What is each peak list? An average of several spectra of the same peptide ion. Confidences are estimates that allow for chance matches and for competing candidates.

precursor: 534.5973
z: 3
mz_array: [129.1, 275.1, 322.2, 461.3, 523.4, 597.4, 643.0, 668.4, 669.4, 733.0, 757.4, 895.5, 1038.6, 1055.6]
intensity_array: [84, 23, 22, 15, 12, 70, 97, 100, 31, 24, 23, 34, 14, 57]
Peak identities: y5 597.4, y6 +A 668.4, y8 +NI 895.5, y9 +C[+57.0215] 1055.6, y11(2+) +TQ 643.0, y1-18 129.1, y9-17 1038.6, y6 13C 669.4
Ranking:
- M[+15.9949]GITQC[+57.0215]NIAHALEK (0.90)
Mods: oxidation on M1 and carbamidomethylation on C6
Elemental formula: C66H112N20O22S2
Calculated mass: 1600.7701 Da
Backbone bonds with an ion: 5 of 13
Order not fixed by the main ion series: M1-I3, T4-Q5, N7-I8, H10-K14

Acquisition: Sample species: Zea mays. The peptide ions were fragmented by HCD. Fragment tolerance: 0.5 m/z.